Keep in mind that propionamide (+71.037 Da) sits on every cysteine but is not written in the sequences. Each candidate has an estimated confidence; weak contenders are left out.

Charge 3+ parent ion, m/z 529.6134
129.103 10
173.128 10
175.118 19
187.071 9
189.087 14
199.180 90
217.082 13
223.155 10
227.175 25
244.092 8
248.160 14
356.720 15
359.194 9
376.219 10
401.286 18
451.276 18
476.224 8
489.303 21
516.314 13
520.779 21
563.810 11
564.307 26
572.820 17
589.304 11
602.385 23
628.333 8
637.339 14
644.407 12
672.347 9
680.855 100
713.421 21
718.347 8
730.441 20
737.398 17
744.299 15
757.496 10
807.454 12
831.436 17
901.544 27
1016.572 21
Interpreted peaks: 248.160 = y2 +TK | 376.219 = y3 +Q | 489.303 = y4 +L | 602.385 = y5 +L | 730.441 = y6 +Q | 744.299 = b7 | 129.103 = y1-H2O | 359.194 = y3-NH3 | 713.421 = y6-NH3 | 356.720 = y6-H2O²⁺
Potential peptides:
1. LGEEEEGIQLLQTK: highly likely
PTMs: none | Molecular formula: C68H115N17O26 | Theoretical neutral mass: 1585.8199 Da | Share of listed intensity explained: 21% | Cleavages seen: 6 of 13 | Species: Bos taurus | Precursor neutral mass: 1585.818 Da | Order not fixed by the main ion series: L1-G7, T13-K14

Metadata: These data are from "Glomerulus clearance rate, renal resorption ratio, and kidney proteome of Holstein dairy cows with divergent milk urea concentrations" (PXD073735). Material from Bos taurus was analysed. Conditions of this sample: strain: German Holstein; material: kidney cortex and medulla; medium: total mixed ration, 15% crude protein. Protease used: trypsin. Measured on Q Exactive HF.